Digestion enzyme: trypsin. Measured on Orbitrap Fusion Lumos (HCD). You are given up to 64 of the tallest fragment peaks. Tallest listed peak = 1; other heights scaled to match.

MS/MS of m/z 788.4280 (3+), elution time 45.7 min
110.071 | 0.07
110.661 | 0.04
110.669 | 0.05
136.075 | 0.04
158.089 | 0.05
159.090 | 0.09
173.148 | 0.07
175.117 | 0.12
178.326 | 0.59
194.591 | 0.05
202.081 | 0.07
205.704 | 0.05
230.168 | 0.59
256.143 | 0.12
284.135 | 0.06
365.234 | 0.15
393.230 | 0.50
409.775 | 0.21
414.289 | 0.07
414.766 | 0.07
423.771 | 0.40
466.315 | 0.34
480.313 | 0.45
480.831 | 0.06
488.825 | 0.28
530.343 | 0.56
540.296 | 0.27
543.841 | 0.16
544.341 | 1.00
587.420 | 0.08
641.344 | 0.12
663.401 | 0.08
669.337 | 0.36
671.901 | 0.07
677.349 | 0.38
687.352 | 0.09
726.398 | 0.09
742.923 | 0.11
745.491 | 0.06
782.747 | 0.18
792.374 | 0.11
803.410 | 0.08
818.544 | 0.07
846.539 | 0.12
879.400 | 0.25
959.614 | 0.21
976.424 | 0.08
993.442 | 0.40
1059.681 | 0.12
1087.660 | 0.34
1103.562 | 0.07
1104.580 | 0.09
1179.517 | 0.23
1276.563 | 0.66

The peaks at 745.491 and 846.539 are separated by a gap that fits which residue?
Subtraction gives 101.048, which matches the residue mass of threonine (T) (101.048).

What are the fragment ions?
y1 +R: 175.117
y6: 677.349
y7 +D: 792.374
y8 +S: 879.400
y9 +N: 993.442
y10 +W: 1179.517
y11 +P: 1276.563
b1 +(tmt)-K(tmt): 587.420
b3 +TG: 745.491
b4 +T: 846.539
b4++: 423.771
b5 +L: 959.614
b5++: 480.313
b6 +Q: 1087.660
b6++: 544.341
b9++ +PWN: 742.923
y1-NH3: 158.089
y9-NH3: 976.424
b4-H2O++: 414.766
a4: 818.544
a6: 1059.681
parent-NH3+++: 782.747
W immonium: 159.090
whole tag: 230.168

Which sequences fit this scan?
(tmt)-K(tmt)TGTLQPWNSDSTLNSR
Estimated confidence: near certain

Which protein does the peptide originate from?
Rac GTPase-activating protein 1 (RACGAP1, Q9H0H5), residues 248 to 264.

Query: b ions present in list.
b1, b3, b4, b5, b6 and b9.

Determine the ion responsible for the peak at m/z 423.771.
The signal at m/z 423.771 corresponds to b4++, namely the first 4 residues (KTGT), charge 2+.